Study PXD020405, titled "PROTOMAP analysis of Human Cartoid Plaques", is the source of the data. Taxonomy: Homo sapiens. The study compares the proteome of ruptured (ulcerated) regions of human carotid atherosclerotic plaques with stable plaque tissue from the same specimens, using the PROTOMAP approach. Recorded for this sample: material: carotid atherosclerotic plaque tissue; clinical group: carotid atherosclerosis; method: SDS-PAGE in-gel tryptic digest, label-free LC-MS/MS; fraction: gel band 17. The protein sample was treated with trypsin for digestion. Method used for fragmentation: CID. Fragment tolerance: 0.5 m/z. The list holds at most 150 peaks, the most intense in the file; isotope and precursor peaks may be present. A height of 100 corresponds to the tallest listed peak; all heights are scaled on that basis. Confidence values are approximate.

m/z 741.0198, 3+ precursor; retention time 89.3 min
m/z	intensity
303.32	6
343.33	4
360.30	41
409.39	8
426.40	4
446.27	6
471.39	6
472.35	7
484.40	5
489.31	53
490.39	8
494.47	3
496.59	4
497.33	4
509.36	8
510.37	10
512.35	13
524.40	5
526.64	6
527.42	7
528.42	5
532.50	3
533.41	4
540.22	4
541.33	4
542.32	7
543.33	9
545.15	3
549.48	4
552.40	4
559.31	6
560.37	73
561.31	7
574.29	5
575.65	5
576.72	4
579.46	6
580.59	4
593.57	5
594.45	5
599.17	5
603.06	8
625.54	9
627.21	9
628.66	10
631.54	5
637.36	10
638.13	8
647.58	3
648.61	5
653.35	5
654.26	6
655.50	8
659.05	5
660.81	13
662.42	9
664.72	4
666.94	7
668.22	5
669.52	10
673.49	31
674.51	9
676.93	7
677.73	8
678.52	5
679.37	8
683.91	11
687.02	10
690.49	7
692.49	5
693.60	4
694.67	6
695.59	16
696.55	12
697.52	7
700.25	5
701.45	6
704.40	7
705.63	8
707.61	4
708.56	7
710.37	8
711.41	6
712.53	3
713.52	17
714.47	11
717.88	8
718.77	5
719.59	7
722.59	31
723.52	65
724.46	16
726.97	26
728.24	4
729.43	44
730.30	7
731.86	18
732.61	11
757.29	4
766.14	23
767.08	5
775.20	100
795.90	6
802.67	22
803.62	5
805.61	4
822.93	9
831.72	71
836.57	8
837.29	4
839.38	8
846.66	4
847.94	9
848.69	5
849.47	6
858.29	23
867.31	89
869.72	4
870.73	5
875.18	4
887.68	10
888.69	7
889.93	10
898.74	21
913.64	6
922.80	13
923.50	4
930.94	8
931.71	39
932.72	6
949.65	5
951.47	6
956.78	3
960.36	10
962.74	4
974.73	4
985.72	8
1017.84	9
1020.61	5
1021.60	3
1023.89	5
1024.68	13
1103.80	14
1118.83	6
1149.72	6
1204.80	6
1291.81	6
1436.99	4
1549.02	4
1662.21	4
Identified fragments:
  303.32 y(2)
  360.30 y(3)
  489.31 y(4)
  560.37 y(5)
  673.49 y(6)
  847.94 y(15)++
  898.74 y(16)++
  426.40 b(4)
  527.42 b(5)
  713.52 b(7)
  887.68 b(8)
  552.40 b(10)++
  1204.80 b(11)
  603.06 b(11)++
  1291.81 b(12)
  710.37 b(13)++
  775.20 b(14)++
  831.72 b(15)++
  867.31 b(16)++
  931.71 b(17)++
  960.36 b(18)++
  343.33 y(3)-NH3
  471.39 y(4)-H2O
  472.35 y(4)-NH3
  655.50 y(6)-H2O
  510.37 b(5)-NH3
  637.36 b(12)-H2O++
  766.14 b(14)-H2O++
  858.29 b(16)-H2O++
  922.80 b(17)-H2O++
  509.36 b(5)-H2O or y(9)++
  543.33 y(5)-NH3 or b(10)-H2O++
  490.39 y(4) isotope
  561.31 y(5) isotope
  674.51 y(6) isotope
  888.69 b(8) isotope
Leading candidate: QPTVTSVC(+71.04)SETSQELAEGQR (prob. 70%)
Neutral mass: 2220.038 Da